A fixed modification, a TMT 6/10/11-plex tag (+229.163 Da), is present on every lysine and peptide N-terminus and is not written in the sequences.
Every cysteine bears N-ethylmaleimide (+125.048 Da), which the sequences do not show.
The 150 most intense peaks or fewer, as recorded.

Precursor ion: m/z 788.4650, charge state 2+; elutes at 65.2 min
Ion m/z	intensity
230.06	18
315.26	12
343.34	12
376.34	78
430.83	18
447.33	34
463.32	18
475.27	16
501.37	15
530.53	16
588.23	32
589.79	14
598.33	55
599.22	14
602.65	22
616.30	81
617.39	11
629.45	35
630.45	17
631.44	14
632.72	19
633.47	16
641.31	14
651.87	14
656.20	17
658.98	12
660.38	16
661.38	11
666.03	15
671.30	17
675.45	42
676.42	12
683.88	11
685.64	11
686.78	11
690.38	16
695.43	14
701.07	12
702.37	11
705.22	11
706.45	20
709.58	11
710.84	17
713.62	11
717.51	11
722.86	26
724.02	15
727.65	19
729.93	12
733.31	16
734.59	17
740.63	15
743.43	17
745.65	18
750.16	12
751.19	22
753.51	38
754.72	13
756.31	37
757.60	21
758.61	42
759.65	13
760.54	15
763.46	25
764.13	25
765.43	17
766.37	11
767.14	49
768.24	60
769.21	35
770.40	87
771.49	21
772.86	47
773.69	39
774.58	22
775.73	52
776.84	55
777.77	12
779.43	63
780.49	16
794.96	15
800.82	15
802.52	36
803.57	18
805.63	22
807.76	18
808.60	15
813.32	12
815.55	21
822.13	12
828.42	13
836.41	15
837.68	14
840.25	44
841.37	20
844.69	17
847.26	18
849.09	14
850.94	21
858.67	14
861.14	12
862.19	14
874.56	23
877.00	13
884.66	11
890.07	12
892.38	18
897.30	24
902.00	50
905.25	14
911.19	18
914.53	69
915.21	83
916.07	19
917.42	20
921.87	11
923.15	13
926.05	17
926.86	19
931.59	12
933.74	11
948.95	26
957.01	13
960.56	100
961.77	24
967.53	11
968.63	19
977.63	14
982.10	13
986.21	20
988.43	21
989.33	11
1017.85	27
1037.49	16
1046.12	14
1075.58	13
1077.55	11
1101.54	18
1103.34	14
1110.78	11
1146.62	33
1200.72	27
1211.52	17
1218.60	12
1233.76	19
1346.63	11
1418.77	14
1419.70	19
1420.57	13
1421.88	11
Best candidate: LSADGEWLVK - 0.99
Mods: only the fixed ones; Molecular formula: C67[13C]8H120N14[15N]2O20; Mass error: +5.1 ppm; Intensity explained: 20%; Bond coverage: 8 of 9; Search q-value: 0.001
Matched peaks: 960.56 y6, 616.30 b4, 376.34 y1, 779.43 parent-H2O 2+, 598.33 b4-H2O, 802.52 b6, 1146.62 y8, 1200.72 b9, 988.43 b7, 1233.76 y9, 803.57 b6 iso1, 1101.54 b8, 475.27 y2, 501.37 b3, 599.22 b4-H2O iso1, 1075.58 y7, 315.26 a1, 343.34 b1, 617.39 b4 iso1, 989.33 b7 iso1

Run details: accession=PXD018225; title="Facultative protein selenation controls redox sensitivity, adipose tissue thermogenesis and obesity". Taxonomy: Mus musculus. The peptides come from proteins digested with trypsin. Recorded with CID fragmentation (instrument: LTQ Orbitrap Velos). Fragment m/z values are accurate only to about 0.5.